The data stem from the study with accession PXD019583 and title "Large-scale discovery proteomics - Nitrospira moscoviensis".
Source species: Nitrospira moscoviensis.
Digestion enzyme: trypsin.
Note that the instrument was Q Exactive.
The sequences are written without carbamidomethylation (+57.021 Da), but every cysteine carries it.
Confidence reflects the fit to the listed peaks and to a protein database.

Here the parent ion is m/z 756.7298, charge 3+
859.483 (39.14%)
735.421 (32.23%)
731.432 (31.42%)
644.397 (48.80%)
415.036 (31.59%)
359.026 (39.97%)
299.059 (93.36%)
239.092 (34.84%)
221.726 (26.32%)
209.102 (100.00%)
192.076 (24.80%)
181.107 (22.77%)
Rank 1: AHADKVLISGDSGGTGASPLSSIK
Confidence in the match: 60%
Observed mass: 2267.168 Da
Annotation:
| m/z | ion |
|---|---|
| 644.397 | y6+ |
| 731.432 | y7+ |
| 859.483 | y9+ |
| 209.102 | b2+ |
| 735.421 | b7+ |
| 181.107 | a2+ |